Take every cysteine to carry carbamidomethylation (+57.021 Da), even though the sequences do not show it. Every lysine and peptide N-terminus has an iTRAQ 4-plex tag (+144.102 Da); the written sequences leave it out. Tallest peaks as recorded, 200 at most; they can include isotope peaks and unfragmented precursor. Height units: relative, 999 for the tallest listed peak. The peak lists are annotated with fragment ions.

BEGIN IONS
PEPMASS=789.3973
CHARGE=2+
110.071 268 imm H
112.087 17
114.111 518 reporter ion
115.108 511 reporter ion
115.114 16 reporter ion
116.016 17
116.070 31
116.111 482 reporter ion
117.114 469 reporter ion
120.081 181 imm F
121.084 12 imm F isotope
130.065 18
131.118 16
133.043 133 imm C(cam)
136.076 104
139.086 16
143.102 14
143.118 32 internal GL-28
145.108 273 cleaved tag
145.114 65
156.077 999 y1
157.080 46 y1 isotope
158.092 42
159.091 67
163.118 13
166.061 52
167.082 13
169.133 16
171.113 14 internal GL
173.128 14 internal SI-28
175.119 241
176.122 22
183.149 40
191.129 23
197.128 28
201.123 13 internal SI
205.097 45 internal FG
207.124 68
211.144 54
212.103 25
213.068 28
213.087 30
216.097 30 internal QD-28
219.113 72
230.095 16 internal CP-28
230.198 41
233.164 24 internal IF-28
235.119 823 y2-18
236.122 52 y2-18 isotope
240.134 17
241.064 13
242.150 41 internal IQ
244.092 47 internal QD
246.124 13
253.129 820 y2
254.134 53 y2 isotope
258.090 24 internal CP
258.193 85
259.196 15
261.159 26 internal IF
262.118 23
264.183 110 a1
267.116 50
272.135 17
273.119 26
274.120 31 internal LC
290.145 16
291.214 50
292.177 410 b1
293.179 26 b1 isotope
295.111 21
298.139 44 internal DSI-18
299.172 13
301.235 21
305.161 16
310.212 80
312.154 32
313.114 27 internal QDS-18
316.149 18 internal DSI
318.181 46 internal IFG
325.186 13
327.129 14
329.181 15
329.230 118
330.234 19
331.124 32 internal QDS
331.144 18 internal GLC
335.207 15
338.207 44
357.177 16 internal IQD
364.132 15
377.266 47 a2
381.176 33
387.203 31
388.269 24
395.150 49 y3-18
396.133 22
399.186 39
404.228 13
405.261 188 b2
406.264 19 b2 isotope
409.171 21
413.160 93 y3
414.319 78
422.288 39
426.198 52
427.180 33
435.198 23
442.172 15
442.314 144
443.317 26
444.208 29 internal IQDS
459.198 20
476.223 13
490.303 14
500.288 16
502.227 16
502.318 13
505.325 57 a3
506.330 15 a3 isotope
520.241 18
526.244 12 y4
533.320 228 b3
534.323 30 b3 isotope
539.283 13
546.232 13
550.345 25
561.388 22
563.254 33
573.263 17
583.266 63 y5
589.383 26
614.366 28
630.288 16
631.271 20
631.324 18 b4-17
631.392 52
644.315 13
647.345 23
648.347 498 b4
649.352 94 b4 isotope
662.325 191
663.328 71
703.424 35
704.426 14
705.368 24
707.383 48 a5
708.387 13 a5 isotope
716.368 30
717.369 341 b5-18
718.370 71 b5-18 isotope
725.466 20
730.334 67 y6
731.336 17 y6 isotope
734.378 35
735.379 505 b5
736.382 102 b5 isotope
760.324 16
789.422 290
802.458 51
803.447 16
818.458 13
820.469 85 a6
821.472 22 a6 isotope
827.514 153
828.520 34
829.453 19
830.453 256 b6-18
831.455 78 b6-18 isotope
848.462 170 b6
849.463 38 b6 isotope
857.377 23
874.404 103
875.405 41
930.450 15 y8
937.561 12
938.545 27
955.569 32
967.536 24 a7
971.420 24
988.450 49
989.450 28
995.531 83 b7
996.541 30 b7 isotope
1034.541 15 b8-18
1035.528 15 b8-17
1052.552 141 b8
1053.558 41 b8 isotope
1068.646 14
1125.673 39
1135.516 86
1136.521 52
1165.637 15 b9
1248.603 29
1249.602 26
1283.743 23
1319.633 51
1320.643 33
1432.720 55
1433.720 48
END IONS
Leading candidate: FIQDSIFGLCPH
ID confidence: high
PTMs: only the fixed ones; Theoretical neutral mass: 1576.7830 Da; Precursor error: -1.9 ppm; Share of listed intensity explained: 69%; Protein's organism: Mus musculus; Neutral mass: 1576.780 Da; Specificity: one end was not made by the enzyme; Residues the ladder does not order: none

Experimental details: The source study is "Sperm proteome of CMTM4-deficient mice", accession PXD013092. Sample organism: Mus musculus. Sample details: material: sperm; itraq mix: Cmtm4 knockout and wild type. Proteins were subjected to digestion with trypsin. These spectra were measured on Q Exactive.